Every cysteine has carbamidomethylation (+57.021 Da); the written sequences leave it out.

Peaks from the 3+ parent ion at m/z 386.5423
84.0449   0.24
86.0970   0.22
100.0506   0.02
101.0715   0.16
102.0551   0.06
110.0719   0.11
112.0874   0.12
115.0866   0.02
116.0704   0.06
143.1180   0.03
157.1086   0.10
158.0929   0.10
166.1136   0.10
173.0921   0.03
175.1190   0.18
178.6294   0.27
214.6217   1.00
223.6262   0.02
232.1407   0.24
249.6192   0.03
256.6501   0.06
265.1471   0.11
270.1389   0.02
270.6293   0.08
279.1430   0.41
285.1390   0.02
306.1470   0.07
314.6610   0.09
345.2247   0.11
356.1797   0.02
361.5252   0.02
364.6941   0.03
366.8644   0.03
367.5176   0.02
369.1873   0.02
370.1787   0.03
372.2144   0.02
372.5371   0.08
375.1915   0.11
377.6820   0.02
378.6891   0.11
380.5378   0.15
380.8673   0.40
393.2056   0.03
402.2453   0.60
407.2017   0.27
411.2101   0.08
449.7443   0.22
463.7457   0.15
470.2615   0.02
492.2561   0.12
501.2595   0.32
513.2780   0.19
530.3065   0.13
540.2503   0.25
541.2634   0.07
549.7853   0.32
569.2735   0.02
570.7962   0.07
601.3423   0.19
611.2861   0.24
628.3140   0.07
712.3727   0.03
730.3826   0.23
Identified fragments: [(175.1190, "y1"), (232.1407, "y2"), (345.2247, "y3"), (402.2453, "y4"), (530.3065, "y5"), (601.3423, "y6"), (730.3826, "y7"), (501.2595, "y9++"), (157.1086, "b2++"), (214.6217, "b3++"), (279.1430, "b4++"), (628.3140, "b5"), (314.6610, "b5++"), (378.6891, "b6++"), (407.2017, "b7++"), (463.7457, "b8++"), (492.2561, "b9++"), (158.0929, "y1-NH3"), (513.2780, "y5-NH3"), (712.3727, "y7-H2O"), (411.2101, "b3-NH3"), (540.2503, "b4-NH3"), (270.1389, "b4-H2O++"), (270.6293, "b4-NH3++"), (611.2861, "b5-NH3"), (306.1470, "b5-NH3++"), (370.1787, "b6-NH3++"), (380.5378, "prec-H2O+++"), (380.8673, "prec-NH3+++"), (84.0449, "Imm-E-H2O"), (86.0970, "Imm-L/I"), (101.0715, "Imm-Q"), (102.0551, "Imm-E"), (112.0874, "Imm-R-NH3")]
Potential peptides:
* RRDEAQGIGR - confident
Chemical formula: C45H80N20O16; Explained intensity: 77%; Bond coverage: 9 of 9; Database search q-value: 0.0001; From protein: ATP synthase subunit b (atpF, A0ABX6EFS8); Location: 121-130

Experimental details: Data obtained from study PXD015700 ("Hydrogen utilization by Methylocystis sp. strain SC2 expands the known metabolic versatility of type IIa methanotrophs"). Organism of origin: Methylocystis hydrogenophila. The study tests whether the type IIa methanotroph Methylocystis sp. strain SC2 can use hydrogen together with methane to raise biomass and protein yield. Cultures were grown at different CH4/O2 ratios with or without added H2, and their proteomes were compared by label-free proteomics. Conditions of this sample: strain: SC2; material: cells. Protease: trypsin. The mass spectrometer was Q Exactive.